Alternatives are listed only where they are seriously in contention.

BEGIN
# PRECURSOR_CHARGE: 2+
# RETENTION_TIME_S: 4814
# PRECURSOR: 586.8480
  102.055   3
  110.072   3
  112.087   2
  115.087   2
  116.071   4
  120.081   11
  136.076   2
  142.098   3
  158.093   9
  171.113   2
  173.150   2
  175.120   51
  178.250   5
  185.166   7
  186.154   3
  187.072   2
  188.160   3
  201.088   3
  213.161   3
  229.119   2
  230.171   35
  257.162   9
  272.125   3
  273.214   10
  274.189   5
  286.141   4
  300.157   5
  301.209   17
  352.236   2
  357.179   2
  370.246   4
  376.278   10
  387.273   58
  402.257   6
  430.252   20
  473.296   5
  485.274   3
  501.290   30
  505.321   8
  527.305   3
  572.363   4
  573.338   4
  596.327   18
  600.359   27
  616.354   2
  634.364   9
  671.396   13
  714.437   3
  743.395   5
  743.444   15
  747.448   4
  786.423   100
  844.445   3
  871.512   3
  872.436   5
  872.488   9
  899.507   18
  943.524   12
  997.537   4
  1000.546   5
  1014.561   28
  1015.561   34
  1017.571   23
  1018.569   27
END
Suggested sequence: (+229.16)-AEAVADLVR, confident
Modifications: a TMT 6/10/11-plex tag on the N-terminus
Precursor error: +4.3 ppm
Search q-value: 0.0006
Protein: Electron transfer flavoprotein alpha/beta-subunit (Dhaf_2775, B8FX80)
Position in protein: 172-180
Organism: Desulfitobacterium hafniense
Measured neutral mass: 1171.681 Da
Peaks accounted for:
ion	m/z
immonium E	102.055
immonium R-NH3	112.087
y1-NH3	158.093
int AV	171.113
y1	175.120
int LV-CO	185.166
int AD	187.072
int EA	201.088
int LV	213.161
int DL	229.119
tag ion	230.171
y2-NH3	257.162
a1	273.214
y2	274.189
int VAD	286.141
int EAV	300.157
b1	301.209
int AVAD	357.179
y3-NH3	370.246
y3	387.273
a2	402.257
b2	430.252
a3	473.296
y4-NH3	485.274
b3	501.290
a4	572.363
y5	573.338
b4	600.359
b5	671.396
y7	743.444
b6	786.423
a7	871.512
y8	872.488
b7	899.507

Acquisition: The analysed material came from Desulfitobacterium hafniense DCB-2. Sample conditions: strain: DCB-2; material: cells; extract: OFF-Gel peptide fraction; fraction: 01. Digestion enzyme: trypsin. MS2 spectra: HCD, acquired on Orbitrap Fusion Lumos.